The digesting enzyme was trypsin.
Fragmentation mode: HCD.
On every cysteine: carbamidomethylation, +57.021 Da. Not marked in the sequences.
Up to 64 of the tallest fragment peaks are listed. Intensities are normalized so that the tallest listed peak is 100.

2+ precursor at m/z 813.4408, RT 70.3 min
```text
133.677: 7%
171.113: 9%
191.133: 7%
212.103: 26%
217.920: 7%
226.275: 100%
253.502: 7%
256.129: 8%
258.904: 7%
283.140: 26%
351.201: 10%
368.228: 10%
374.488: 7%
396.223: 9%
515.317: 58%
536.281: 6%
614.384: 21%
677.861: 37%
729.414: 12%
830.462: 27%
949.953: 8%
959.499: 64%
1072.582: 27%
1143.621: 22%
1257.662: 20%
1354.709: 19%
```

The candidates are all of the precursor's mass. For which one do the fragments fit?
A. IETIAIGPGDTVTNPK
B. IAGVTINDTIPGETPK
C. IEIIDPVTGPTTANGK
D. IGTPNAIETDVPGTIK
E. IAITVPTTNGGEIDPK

D, peptide IGTPNAIETDVPGTIK. How many b and y ions does each candidate match? 0 for A, 0 for B, 0 for C, 11 for D and 0 for E.

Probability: 0.99
Fragment matches: 171.113: b2 | 212.103: int. PN | 256.129: int. GTP | 283.140: int. PNA | 351.201: b4-H2O | 396.223: int. PNAI | 515.317: y5 | 536.281: b6-H2O | 614.384: y6 | 677.861: y13++ | 729.414: y7 | 830.462: y8 | 959.499: y9 | 1072.582: y10 | 1143.621: y11 | 1257.662: y12 | 1354.709: y13